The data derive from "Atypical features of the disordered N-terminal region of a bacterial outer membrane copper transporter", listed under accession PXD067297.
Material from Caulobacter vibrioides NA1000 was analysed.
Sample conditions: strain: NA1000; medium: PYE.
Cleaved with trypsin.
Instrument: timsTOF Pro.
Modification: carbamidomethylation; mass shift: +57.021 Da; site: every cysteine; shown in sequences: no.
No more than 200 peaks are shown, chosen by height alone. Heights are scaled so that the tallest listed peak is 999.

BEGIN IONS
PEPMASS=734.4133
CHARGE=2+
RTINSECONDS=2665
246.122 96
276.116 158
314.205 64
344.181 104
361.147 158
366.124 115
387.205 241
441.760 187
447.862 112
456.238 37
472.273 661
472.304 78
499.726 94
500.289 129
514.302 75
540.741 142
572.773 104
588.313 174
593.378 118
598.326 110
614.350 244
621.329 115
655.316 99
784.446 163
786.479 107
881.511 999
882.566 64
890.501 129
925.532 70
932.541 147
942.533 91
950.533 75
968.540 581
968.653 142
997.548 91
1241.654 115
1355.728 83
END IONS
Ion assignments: 472.273 [y4] | 614.350 [y6 +AA] | 784.446 [y8 +AV] | 881.511 [y9 +P] | 968.540 [y10 +S] | 1241.654 [y12 +CL] | 621.329 [y12 2+] | 387.205 [b3 +LLC] | 500.289 [b4 +L] | 950.533 [y10-H2O]
Best hit: LLCLSPAVAAPLDK 99%
Modifications: only the fixed ones; Monoisotopic mass: 1466.8167 Da; Precursor mass error: -3.2 ppm; Bonds covered: 7 of 13; Species: Caulobacter vibrioides; Neutral mass: 1466.812 Da